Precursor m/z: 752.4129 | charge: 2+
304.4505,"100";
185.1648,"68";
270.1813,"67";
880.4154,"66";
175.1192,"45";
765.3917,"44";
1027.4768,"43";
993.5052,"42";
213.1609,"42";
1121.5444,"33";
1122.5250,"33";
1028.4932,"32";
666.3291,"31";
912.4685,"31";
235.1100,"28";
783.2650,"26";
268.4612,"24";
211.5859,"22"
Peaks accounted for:
y1	175.12
y7	880.42
y8	993.51
y9	1121.54
b2	213.16
b3	270.18
a2	185.16
Best match: VIGLQIFNIDTDR (confidence 99%)
PTMs: none
Precursor error: +1.3 ppm
Intensity explained: 47%
Bonds covered: 6 of 12
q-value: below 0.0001
Protein: Cell division cycle-associated protein 2 (CDCA2, Q69YH5)
Location: 221-233
Organism: Homo sapiens

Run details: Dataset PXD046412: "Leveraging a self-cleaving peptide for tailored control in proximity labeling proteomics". The biological source of the sample is Homo sapiens. Experimental condition: material: cells; extract: streptavidin pull-down of biotinylated proteins. Proteolysis was carried out with trypsin. Run on Q Exactive HF. Note that fragments of known charge are reported as if singly charged.